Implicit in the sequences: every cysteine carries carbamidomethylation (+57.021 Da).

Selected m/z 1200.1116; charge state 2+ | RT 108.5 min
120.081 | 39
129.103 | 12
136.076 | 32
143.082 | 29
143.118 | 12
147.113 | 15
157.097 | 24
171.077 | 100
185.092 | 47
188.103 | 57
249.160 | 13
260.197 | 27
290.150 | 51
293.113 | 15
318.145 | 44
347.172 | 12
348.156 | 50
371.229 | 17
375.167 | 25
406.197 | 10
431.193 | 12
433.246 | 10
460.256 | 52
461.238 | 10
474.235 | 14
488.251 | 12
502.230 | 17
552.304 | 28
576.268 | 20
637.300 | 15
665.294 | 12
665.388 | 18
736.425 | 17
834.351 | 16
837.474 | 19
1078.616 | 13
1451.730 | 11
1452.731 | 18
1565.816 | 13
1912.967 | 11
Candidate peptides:
1. GLP[Oxidation]GFP[Oxidation]AYLDEELQTALYEIK (0.35)
Peak identities:
imm F	120.081
y1-H2O	129.103
imm Y	136.076
a2	143.118
y1	147.113
y2	260.197
internal P[Oxidation]GF	318.145
internal P[Oxidation]AY	348.156
y3-H2O	371.229
internal LYE	406.197
internal P[Oxidation]GFP[Oxidation]	431.193
a5	460.256
internal P[Oxidation]AYL	461.238
b5	488.251
internal P[Oxidation]GFP[Oxidation]A	502.230
y4	552.304
internal P[Oxidation]AYLD	576.268
internal P[Oxidation]GFP[Oxidation]AY	665.294
y5	665.388
y6	736.425
y7	837.474
y9	1078.616
y12	1451.730
y12 13C	1452.731

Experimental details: The sample was prepared from Mus musculus. Proteomic comparison of isolated lung alveolar type 2 cells from postnatal day 21 mice. Mice carry the surfactant protein C I73T knock-in mutation, with or without AT2-specific Emc3 deletion, and are compared with controls. The aim is to see how Emc3 loss changes the proteome altered by the mutation. Sample details: strain: C57BL/6J; material: isolated lung alveolar type 2 cells; genotype: wild type (WT/CreERT). Protein cleavage by trypsin. Peptides were fragmented with HCD and the spectra were recorded on Q Exactive HF.